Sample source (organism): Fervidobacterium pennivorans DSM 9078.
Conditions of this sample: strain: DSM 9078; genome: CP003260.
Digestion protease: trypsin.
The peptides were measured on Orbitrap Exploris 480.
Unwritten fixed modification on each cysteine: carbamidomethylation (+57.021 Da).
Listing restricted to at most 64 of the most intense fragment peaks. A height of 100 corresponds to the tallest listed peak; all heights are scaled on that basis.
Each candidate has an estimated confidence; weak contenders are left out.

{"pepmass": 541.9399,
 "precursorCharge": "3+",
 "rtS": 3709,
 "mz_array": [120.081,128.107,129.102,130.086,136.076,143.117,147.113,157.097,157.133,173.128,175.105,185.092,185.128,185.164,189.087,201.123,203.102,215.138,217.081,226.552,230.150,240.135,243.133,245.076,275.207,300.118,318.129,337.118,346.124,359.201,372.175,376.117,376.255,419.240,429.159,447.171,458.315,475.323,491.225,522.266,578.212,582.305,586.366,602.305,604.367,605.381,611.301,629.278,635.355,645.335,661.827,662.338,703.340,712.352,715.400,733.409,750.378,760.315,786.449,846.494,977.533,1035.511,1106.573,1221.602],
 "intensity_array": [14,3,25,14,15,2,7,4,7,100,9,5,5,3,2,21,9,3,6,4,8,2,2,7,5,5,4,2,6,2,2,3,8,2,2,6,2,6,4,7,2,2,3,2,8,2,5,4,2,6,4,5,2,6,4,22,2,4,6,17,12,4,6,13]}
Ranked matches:
1. SLTTDEMIEEVTKK - 0.90
Mods: none | Calculated monoisotopic mass: 1622.8073 Da | Precursor error: -5.8 ppm | Explained intensity: 74% | Protein: Pyruvate kinase (Ferpe_1273, H9UCW0) | Position in protein: 422-435 | Observed mass: 1622.798 Da | Order not fixed by the main ion series: S1-L2
Peaks accounted for:
  129.10 y1-18
  130.09 y1-17
  147.11 y1
  173.13 a2
  185.09 internal-TT-18
  189.09 internal-TD-28
  201.12 b2
  203.10 internal-TT
  215.14 internal-LT
  217.08 internal-TD
  230.15 internal-TK
  243.13 internal-IE
  245.08 internal-DE
  275.21 y2
  300.12 internal-TTD-18
  318.13 internal-TTD
  346.12 internal-TDE
  372.18 internal-IEE
  376.12 internal-DEM
  376.26 y3
  447.17 internal-TTDE
  475.32 y4
  602.31 y10-18(2+)
  604.37 y5
  611.30 y10(2+)
  629.28 b6-18
  661.83 y11(2+)
  703.34 y12-18(2+)
  712.35 y12(2+)
  715.40 y6-18
  733.41 y6
  760.32 b7-18
  846.49 y7
  977.53 y8
  1106.57 y9
  1221.60 y10
Probably co-isolated: LAFEKGEVDIYSPR, charge 3, m/z 541.95; its peaks: b2 185.13, y3 359.20, y4 522.27, y5 635.36, y6 750.38, y9 1035.51